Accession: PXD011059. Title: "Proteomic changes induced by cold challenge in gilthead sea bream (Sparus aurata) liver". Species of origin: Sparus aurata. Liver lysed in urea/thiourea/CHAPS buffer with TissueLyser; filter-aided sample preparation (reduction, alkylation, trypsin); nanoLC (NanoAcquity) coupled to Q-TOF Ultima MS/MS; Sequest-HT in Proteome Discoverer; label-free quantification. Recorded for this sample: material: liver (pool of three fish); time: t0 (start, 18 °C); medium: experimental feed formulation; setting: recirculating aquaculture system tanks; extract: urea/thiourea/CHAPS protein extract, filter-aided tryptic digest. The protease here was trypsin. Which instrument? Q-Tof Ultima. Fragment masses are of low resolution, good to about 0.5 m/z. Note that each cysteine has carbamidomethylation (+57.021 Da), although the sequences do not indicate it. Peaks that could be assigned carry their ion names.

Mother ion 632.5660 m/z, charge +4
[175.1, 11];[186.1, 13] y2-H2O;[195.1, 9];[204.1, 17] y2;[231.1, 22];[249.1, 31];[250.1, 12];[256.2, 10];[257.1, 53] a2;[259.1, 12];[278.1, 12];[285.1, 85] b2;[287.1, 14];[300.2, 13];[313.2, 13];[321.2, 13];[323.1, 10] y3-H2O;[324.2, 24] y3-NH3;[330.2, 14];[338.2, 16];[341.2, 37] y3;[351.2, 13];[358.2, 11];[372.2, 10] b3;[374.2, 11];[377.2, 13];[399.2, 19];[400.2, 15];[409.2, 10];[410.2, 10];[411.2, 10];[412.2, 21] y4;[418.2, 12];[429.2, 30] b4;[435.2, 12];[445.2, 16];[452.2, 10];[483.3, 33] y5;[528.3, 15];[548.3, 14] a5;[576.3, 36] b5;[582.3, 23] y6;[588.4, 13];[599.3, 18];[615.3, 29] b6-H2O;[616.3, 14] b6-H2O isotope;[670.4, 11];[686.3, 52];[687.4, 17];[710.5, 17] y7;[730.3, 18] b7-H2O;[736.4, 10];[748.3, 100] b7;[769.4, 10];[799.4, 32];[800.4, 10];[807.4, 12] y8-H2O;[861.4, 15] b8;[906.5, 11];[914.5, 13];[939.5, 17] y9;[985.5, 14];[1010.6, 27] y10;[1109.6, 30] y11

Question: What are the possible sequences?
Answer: HFSGFGDISTNAAIVANDKVAAHGK
Confidence: very high, 99%

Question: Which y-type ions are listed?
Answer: y2, y3, y4, y5, y6, y7, y9, y10 and y11.

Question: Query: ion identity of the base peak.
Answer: m/z: 748.3 | Ion: b7 | Description: the first 7 residues (HFSGFGD), charge 1+

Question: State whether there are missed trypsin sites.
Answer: n = 1; after K19.

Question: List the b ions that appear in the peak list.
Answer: b2, b3, b4, b5, b7 and b8.